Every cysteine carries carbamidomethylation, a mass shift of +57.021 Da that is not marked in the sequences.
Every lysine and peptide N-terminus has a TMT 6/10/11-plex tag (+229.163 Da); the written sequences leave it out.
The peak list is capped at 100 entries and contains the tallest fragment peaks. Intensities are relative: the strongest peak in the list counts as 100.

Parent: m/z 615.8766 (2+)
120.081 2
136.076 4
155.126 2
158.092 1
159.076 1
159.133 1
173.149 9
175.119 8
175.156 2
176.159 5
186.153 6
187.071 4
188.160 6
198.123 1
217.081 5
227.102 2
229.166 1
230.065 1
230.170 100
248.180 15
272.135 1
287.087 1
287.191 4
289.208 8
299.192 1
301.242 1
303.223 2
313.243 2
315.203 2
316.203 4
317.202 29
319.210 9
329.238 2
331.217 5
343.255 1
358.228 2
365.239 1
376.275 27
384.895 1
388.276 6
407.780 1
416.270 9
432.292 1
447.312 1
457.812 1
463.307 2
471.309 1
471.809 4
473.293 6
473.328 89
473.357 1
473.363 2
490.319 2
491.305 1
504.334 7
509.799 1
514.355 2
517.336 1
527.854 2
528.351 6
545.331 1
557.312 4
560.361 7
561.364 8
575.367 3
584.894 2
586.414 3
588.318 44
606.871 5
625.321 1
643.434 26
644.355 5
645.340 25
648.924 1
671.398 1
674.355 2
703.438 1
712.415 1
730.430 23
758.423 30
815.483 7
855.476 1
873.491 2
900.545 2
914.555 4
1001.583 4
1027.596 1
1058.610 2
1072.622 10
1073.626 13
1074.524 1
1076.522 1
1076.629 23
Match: SVGDGLPK
Chance of being right: 99%
PTMs: only the fixed ones | Monoisotopic mass: 1229.7385 Da | Mass error: +0.1 ppm | Share of listed intensity explained: 64% | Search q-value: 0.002 | Neutral mass: 1229.739 Da | Termini: one end was not made by the enzyme | Residues whose order the peaks leave open: none
Labelled peaks:
376.275: y1 +K
473.328: y2 +P
586.414: y3 +L
643.434: y4 +G
815.483: y6 +GD
914.555: y7 +V
317.202: b1 +S
416.270: b2 +V
473.293: b3 +G
588.318: b4 +D
645.340: b5 +G
758.423: b6 +L
855.476: b7 +P
289.208: a1
388.276: a2
730.430: a6
606.871: precursor-H2O 2+
230.170: tag ion

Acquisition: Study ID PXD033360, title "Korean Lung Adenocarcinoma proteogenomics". Organism of origin: Homo sapiens. Recorded for this sample: material: lung tissue; clinical group: never-smoker lung adenocarcinoma without EGFR or ALK alteration; extract: tryptic peptides, high-pH reversed-phase fraction, global proteome; fraction: 20. The digesting enzyme was trypsin. The measurements used Q Exactive as the mass spectrometer and HCD for fragmentation.